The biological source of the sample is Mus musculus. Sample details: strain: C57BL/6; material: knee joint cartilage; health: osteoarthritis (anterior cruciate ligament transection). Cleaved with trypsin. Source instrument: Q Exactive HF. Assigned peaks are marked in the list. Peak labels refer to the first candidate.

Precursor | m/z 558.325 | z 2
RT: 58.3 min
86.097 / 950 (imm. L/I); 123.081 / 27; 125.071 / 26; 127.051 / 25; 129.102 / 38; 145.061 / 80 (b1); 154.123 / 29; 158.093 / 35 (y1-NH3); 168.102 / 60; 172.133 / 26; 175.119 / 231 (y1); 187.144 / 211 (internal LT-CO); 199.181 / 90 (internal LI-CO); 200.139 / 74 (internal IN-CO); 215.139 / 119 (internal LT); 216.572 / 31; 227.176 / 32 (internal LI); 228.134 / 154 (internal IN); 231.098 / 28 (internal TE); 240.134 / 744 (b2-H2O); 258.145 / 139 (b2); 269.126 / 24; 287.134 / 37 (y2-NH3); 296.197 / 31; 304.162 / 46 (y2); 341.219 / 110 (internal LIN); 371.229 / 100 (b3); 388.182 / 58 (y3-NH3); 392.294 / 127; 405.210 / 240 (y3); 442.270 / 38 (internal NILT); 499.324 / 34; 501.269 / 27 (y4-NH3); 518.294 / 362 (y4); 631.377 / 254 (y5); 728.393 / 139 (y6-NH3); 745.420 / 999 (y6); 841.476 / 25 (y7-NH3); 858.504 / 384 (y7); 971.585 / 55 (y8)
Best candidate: (carb)-TLINILTER
Confidence: fairly confident
Formula: C48H86N14O16
Backbone bonds with an ion: 8 of 8
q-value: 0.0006
Protein match: Annexin A3 (Anxa3, O35639)
Species: Mus musculus
Precursor neutral mass: 1114.635 Da
Order taken from the database: none